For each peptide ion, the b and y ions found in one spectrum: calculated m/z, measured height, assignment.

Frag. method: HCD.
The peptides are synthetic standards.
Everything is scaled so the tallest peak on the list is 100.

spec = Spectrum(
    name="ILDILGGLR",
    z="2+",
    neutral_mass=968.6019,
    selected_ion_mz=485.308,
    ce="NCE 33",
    peakList={175.119: (5, "y1"), 227.175: (20, "b2"), 342.202: (30, "b3"), 345.224: (3, "y3"), 402.246: (27, "y4"), 455.286: (5, "b4"), 515.330: (33, "y5"), 628.414: (23, "y6"), 743.441: (100, "y7"), 856.525: (24, "y8")}
)

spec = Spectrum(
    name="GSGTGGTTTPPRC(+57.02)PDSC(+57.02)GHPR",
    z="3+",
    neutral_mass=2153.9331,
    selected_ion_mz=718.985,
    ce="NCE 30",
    peakList={145.061: (5, "b2"), 303.130: (8, "b4"), 360.151: (6, "b5"), 669.793: (10, "y11²⁺"), 713.315: (36, "y6"), 718.320: (100, "y12²⁺"), 768.843: (38, "y13²⁺"), 819.367: (46, "y14²⁺"), 869.891: (23, "y15²⁺"), 898.402: (54, "y16²⁺"), 926.912: (91, "y17²⁺"), 977.436: (9, "y18²⁺"), 1005.947: (9, "y19²⁺")}
)

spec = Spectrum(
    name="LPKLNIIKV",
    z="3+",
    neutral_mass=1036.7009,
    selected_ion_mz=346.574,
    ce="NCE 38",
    peakList={118.086: (16, "y1"), 211.144: (4, "b2"), 246.181: (100, "y2"), 339.239: (49, "b3"), 359.265: (18, "y3"), 472.349: (3, "y4"), 566.366: (51, "b5"), 586.392: (5, "y5"), 679.450: (10, "b6"), 699.476: (5, "y6"), 827.571: (4, "y7")}
)

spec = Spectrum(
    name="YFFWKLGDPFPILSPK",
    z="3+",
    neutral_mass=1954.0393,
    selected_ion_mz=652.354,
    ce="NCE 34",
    peakList={147.113: (8, "y1"), 244.166: (40, "y2"), 311.139: (35, "b2"), 327.713: (24, "y6²⁺"), 331.198: (30, "y3"), 401.247: (1, "y7²⁺"), 444.282: (20, "y4"), 449.773: (2, "y8²⁺"), 458.207: (9, "b3"), 471.747: (1, "b7²⁺"), 529.261: (2, "b8²⁺"), 557.366: (10, "y5"), 577.787: (1, "b9²⁺"), 644.287: (3, "b4"), 654.419: (100, "y6"), 656.387: (17, "y12²⁺"), 749.427: (4, "y13²⁺"), 772.382: (1, "b5"), 801.487: (6, "y7"), 822.961: (4, "y14²⁺"), 885.466: (4, "b6"), 896.495: (2, "y15²⁺"), 898.540: (33, "y8"), 942.487: (4, "b7"), 1013.567: (3, "y9"), 1057.514: (11, "b8"), 1070.588: (16, "y10"), 1154.567: (2, "b9"), 1183.672: (16, "y11"), 1301.635: (3, "b10"), 1311.767: (4, "y12")}
)

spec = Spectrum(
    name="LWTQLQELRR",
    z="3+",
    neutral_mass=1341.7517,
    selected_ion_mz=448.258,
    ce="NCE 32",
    peakList={175.119: (12, "y1"), 222.656: (2, "y3²⁺"), 287.177: (1, "y4²⁺"), 300.171: (6, "b2"), 331.220: (1, "y2"), 351.206: (2, "y5²⁺"), 401.218: (1, "b3"), 407.748: (6, "y6²⁺"), 444.304: (2, "y3"), 471.778: (9, "y7²⁺"), 522.301: (100, "y8²⁺"), 529.277: (1, "b4"), 573.347: (1, "y4"), 584.827: (1, "b9²⁺"), 615.341: (38, "y9²⁺"), 642.361: (1, "b5"), 701.405: (1, "y5"), 814.489: (2, "y6"), 942.548: (1, "y7"), 1043.596: (1, "y8")}
)

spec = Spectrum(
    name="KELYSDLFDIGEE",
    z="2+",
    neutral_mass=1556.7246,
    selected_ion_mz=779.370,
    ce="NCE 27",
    peakList={148.060: (85, "y1"), 258.145: (5, "b2"), 277.103: (20, "y2"), 334.124: (54, "y3"), 371.229: (17, "b3"), 425.221: (1, "b7²⁺"), 447.209: (26, "y4"), 498.755: (2, "b8²⁺"), 534.292: (20, "b4"), 556.269: (19, "b9²⁺"), 562.235: (17, "y5"), 612.811: (6, "b10²⁺"), 621.324: (9, "b5"), 641.322: (8, "b11²⁺"), 705.843: (6, "b12²⁺"), 709.304: (10, "y6"), 736.351: (14, "b6"), 822.388: (2, "y7"), 849.435: (33, "b7"), 996.504: (38, "b8"), 1024.447: (2, "y9"), 1111.531: (100, "b9"), 1187.510: (1, "y10"), 1224.615: (68, "b10"), 1281.636: (23, "b11"), 1410.679: (11, "b12")}
)

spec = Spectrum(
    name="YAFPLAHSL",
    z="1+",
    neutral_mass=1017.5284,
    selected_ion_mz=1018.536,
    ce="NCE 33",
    peakList={235.108: (30, "b2"), 356.193: (100, "y3"), 382.176: (21, "b3"), 427.230: (25, "y4"), 479.229: (17, "b4"), 637.367: (69, "y6"), 663.350: (25, "b6"), 784.435: (12, "y7"), 800.409: (29, "b7")}
)

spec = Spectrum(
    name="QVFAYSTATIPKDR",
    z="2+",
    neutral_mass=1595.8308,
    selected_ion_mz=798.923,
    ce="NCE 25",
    peakList={175.119: (11, "y1"), 228.134: (36, "b2"), 375.203: (17, "b3"), 446.240: (21, "b4"), 515.294: (100, "y4"), 576.306: (3, "y10²⁺"), 609.303: (11, "b5"), 611.825: (8, "y11²⁺"), 628.378: (16, "y5"), 685.359: (51, "y12²⁺"), 696.335: (3, "b6"), 729.425: (31, "y6"), 734.893: (4, "y13²⁺"), 800.462: (31, "y7"), 868.420: (4, "b8"), 901.510: (30, "y8"), 988.542: (73, "y9"), 1151.605: (50, "y10"), 1222.643: (42, "y11"), 1369.711: (72, "y12")}
)

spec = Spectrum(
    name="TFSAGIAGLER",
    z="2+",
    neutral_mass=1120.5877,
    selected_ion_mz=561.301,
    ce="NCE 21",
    peakList={175.119: (2, "y1"), 249.123: (65, "b2"), 304.162: (4, "y2"), 329.698: (1, "y6²⁺"), 336.155: (14, "b3"), 358.208: (1, "y7²⁺"), 393.727: (1, "y8²⁺"), 407.193: (7, "b4"), 417.246: (3, "y3"), 437.243: (11, "y9²⁺"), 464.214: (5, "b5"), 474.267: (26, "y4"), 510.777: (6, "y10²⁺"), 545.304: (48, "y5"), 577.298: (11, "b6"), 648.335: (6, "b7"), 658.388: (11, "y6"), 705.357: (1, "b8"), 715.410: (42, "y7"), 786.447: (20, "y8"), 818.441: (1, "b9"), 873.479: (100, "y9"), 947.483: (1, "b10"), 1020.547: (1, "y10")}
)

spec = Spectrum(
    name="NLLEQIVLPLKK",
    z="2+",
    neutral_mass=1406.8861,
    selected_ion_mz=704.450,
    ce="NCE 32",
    peakList={147.113: (8, "y1"), 228.134: (70, "b2"), 275.208: (15, "y2"), 341.218: (55, "b3"), 388.292: (4, "y3"), 469.823: (3, "y8²⁺"), 470.261: (18, "b4"), 485.345: (100, "y4"), 534.345: (4, "y9²⁺"), 590.887: (13, "y10²⁺"), 598.320: (10, "b5"), 598.429: (32, "y5"), 647.429: (3, "y11²⁺"), 697.497: (38, "y6"), 711.404: (9, "b6"), 810.581: (26, "y7"), 923.556: (2, "b8"), 938.640: (28, "y8"), 1067.682: (51, "y9"), 1180.766: (34, "y10")}
)

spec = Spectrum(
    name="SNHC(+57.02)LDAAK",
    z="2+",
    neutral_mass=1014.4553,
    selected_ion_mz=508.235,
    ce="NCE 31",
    peakList={147.113: (100, "y1"), 202.082: (6, "b2"), 218.150: (34, "y2"), 289.187: (52, "y3"), 339.141: (18, "b3"), 404.214: (9, "y4"), 407.697: (88, "y7²⁺"), 464.719: (20, "y8²⁺"), 517.298: (9, "y5"), 677.329: (68, "y6"), 727.283: (23, "b6"), 798.320: (21, "b7"), 814.388: (34, "y7"), 869.357: (18, "b8")}
)

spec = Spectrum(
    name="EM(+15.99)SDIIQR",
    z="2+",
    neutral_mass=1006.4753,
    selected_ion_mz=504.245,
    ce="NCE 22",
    peakList={175.119: (30, "y1"), 265.176: (1, "y4²⁺"), 277.085: (17, "b2"), 303.178: (78, "y2"), 322.690: (1, "y5²⁺"), 364.117: (1, "b3"), 366.206: (4, "y6²⁺"), 416.262: (100, "y3"), 439.724: (7, "y7²⁺"), 479.144: (2, "b4"), 529.346: (27, "y4"), 592.228: (2, "b5"), 644.373: (18, "y5"), 705.312: (1, "b6"), 731.405: (56, "y6"), 833.371: (1, "b7"), 878.440: (1, "y7")}
)

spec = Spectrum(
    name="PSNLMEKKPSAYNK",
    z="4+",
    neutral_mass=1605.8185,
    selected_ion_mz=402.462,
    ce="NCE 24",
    peakList={147.113: (53, "y1"), 185.092: (17, "b2"), 299.135: (59, "b3"), 340.174: (24, "y6²⁺"), 412.219: (88, "b4"), 424.219: (23, "y3"), 487.578: (20, "b13³⁺"), 503.929: (100, "y13³⁺"), 532.790: (67, "y9²⁺"), 582.288: (23, "y5"), 598.311: (34, "y10²⁺"), 654.853: (21, "y11²⁺"), 679.341: (36, "y6")}
)